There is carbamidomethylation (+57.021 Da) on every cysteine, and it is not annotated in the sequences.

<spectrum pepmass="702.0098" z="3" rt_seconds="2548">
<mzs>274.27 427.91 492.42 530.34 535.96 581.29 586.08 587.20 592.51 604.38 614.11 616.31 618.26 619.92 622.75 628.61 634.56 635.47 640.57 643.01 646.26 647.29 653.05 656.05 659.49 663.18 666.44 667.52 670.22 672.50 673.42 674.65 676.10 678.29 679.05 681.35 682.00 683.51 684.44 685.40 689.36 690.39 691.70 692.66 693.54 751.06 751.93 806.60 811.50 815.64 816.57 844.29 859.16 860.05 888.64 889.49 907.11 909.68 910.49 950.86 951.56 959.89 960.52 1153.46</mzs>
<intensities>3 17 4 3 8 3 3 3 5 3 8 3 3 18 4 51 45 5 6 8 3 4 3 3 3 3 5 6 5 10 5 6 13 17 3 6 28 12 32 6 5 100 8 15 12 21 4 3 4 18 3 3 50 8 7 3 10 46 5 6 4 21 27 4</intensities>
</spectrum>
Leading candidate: ANTTSESETLSEPPRTEVR
Confidence: 99%
Not ruled out: none close
PTMs: none
Chemical formula: C85H142N26O36
Explained intensity: 31%
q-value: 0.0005
Precursor neutral mass: 2103.008 Da
Residues whose order the peaks leave open: S7-E8, S11-E12, P13-E17, V18-R19
Fragment ions:
| m/z | ion |
|---|---|
| 274.27 | y2 |
| 427.91 | y7(2+) |
| 535.96 | y9(2+) |
| 592.51 | y10(2+) |
| 604.38 | b6 |
| 643.01 | y11(2+) |
| 672.50 | y18-H2O(3+) |
| 678.29 | y18(3+) |
| 751.06 | y13(2+) |
| 815.64 | y14(2+) |
| 859.16 | y15(2+) |
| 907.11 | b17-H2O(2+) |
| 909.68 | y16(2+) |
| 959.89 | y17(2+) |

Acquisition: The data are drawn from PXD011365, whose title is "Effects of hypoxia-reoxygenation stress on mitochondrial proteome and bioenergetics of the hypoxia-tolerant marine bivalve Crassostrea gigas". organism=Magallana gigas. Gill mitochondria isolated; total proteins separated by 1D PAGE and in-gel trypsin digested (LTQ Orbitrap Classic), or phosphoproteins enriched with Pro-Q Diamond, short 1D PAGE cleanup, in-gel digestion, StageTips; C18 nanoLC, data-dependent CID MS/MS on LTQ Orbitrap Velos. Experimental condition: material: gill mitochondria; extract: phosphoprotein-enriched mitochondrial proteins. Proteolysis was carried out with trypsin. MS/MS fragmentation: CID. Fragment masses are of low resolution, good to about 0.5 m/z.